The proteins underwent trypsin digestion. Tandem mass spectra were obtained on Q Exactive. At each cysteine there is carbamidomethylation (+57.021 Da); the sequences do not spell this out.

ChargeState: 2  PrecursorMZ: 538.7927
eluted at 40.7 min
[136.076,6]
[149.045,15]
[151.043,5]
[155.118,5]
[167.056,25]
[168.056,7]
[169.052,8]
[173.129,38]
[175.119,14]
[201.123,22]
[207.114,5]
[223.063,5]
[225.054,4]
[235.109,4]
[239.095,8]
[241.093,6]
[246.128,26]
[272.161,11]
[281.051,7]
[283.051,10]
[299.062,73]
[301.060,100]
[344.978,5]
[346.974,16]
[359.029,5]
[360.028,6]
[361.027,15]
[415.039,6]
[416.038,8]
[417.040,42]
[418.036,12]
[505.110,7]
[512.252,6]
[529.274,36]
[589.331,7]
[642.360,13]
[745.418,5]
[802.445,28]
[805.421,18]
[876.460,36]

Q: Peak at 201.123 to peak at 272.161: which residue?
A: Gap 71.038: alanine (A), residue mass 71.037.

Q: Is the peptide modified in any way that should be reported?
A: No, there is none to report.

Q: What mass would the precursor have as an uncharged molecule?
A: That works out to 1075.571 Da: (m/z − 1.00728) × 2.

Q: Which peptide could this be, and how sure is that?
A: SLAYLPQER - 99%

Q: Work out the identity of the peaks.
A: 136.076 is immonium Y, 173.129 is a2, 175.119 is y1, 201.123 is b2, 272.161 is b3, 512.252 is y4-NH3, 529.274 is y4, 642.360 is y5, 805.421 is y6, 876.460 is y7